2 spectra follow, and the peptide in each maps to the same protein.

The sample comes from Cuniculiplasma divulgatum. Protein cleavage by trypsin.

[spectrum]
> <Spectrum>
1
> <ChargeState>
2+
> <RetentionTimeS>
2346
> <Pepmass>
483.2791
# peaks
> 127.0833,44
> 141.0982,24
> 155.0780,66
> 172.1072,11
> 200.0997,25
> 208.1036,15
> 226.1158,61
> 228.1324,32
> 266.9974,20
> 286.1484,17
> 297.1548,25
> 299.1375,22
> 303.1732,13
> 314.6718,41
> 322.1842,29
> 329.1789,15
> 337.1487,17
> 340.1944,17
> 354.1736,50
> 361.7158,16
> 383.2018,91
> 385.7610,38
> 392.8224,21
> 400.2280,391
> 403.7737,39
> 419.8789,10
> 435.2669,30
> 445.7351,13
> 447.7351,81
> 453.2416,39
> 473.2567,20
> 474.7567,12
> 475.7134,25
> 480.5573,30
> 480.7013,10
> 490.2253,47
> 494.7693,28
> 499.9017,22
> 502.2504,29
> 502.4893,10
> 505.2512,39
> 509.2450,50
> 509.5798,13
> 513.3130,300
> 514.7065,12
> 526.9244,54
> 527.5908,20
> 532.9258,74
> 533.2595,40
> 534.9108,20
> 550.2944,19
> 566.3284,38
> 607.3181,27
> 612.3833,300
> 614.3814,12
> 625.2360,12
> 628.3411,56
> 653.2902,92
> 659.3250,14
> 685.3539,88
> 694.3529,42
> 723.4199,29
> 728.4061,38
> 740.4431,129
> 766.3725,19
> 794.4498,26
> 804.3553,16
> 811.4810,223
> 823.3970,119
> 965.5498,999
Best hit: GPAQVIPAGR
Estimated confidence: almost certain
Annotated peaks: 965.5498 -> precursor; 400.2280 -> y(4); 513.3130 -> y(5); 612.3833 -> y(6); 811.4810 -> y(8); 740.4431 -> y(7); 383.2018 -> y(4)-17; 226.1158 -> b(3); 354.1736 -> b(4); 453.2416 -> b(5); 566.3284 -> b(6); 723.4199 -> y(7)-17; 794.4498 -> y(8)-17; 297.1548 -> internal PAQ; 337.1487 -> b(4)-17; 286.1484 -> y(3)-17; 303.1732 -> y(3)

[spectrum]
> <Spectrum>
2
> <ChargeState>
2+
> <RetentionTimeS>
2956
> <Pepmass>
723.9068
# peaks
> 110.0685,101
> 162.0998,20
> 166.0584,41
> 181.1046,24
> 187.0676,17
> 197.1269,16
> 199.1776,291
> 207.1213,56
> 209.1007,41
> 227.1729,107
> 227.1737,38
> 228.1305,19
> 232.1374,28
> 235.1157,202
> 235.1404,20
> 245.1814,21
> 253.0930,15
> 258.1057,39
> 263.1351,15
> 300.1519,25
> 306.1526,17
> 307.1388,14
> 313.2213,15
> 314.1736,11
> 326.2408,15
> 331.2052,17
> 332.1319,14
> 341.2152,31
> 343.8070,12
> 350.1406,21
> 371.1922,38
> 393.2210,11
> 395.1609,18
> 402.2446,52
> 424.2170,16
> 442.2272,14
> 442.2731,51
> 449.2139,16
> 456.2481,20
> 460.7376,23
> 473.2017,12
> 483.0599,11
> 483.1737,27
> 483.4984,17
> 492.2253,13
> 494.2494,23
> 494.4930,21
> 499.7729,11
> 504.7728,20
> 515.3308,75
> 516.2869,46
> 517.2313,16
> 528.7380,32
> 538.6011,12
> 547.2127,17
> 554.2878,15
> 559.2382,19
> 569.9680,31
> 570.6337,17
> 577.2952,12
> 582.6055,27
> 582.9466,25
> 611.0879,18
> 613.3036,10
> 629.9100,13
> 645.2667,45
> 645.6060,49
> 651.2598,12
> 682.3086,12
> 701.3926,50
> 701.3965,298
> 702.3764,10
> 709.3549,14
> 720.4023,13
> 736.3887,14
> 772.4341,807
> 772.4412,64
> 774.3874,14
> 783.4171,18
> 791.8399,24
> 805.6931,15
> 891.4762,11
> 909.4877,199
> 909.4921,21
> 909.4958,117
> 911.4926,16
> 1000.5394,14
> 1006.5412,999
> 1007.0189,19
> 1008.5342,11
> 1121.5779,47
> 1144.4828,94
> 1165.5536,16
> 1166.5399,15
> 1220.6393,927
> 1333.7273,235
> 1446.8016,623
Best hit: IIVDPHAGEIAVGR
Estimated confidence: almost certain
Annotated peaks: 1006.5412 -> y(10); 1220.6393 -> y(12); 772.4341 -> y(8); 1446.8016 -> precursor; 199.1776 -> a(2); 1333.7273 -> y(13); 110.0685 -> imm. H; 515.3308 -> y(5); 402.2446 -> y(4); 701.3926 -> y(7); 1121.5779 -> y(11); 258.1057 -> internal AGE; 371.1922 -> internal AGEI; 227.1737 -> b(2); 341.2152 -> internal IAVG; 232.1374 -> y(2); 909.4921 -> y(9); 331.2052 -> y(3); 449.2139 -> internal VDPH; 326.2408 -> b(3); 891.4762 -> y(9)-18; 393.2210 -> b(8)-18^2

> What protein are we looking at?
Elongation factor 2 (fusA, A0A1N5VJN9).

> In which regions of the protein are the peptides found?
IIVDPHAGEIAVGR (299-312), GPAQVIPAGR (601-610).

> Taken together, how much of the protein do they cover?
Of the 733 residues in the protein, the peptides cover 24, or 3%.